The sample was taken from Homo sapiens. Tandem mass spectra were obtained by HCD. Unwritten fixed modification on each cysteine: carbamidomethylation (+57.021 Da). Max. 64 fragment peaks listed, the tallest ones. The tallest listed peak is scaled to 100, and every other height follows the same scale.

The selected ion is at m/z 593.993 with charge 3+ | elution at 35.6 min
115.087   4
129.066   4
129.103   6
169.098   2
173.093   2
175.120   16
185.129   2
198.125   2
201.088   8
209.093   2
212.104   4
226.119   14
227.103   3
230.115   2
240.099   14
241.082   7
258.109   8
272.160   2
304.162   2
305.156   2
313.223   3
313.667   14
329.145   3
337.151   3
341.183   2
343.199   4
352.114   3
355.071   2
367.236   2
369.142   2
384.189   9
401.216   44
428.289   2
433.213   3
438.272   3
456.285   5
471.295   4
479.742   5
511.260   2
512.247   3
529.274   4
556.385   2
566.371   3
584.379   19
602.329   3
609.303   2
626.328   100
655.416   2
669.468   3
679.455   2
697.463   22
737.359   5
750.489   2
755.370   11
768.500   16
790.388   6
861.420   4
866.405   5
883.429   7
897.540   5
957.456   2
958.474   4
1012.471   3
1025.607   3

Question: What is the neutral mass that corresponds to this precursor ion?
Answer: Evaluating 3 × (m/z − 1.00728) gives 1778.957 Da.

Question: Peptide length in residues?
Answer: It has 16 residues.

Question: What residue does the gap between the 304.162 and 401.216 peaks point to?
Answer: Observed difference: 97.054. Matching residue: proline (P). Residue mass: 97.053.

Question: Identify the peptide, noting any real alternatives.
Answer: KLASALLAEQEPQPER
Confidence: near certain, 99%
Alternatives: nothing close

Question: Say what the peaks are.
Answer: internal AE-28 = 173.093 | y1 = 175.120 | internal LA = 185.129 | internal PQ-28 = 198.125 | internal AE = 201.088 | internal EP-18 = 209.093 | internal ASA-18 = 212.104 | internal PQ = 226.119 | internal EP = 227.103 | internal ASA = 230.115 | internal EQ-18 = 240.099 | internal EQ = 258.109 | internal LAS = 272.160 | y2 = 304.162 | y5-17^2 = 305.156 | b3 = 313.223 | y5^2 = 313.667 | internal AEQ = 329.145 | internal LASA = 343.199 | y3-17 = 384.189 | y3 = 401.216 | y7-18^2 = 433.213 | b5 = 471.295 | y4-18 = 511.260 | y4-17 = 512.247 | y4 = 529.274 | a6 = 556.385 | b6-18 = 566.371 | b6 = 584.379 | y5-17 = 609.303 | y5 = 626.328 | a7 = 669.468 | b7-18 = 679.455 | b7 = 697.463 | y6-18 = 737.359 | b8-18 = 750.489 | y6 = 755.370 | b8 = 768.500 | y7-17 = 866.405 | y7 = 883.429 | b9 = 897.540 | y8 = 1012.471 | b10 = 1025.607

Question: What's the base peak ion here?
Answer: The ion observed at m/z 626.328 is y5. It represents the last 5 residues (PQPER), charge 1+.

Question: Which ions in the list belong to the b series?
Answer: b3, b5, b6, b7, b8, b9 and b10.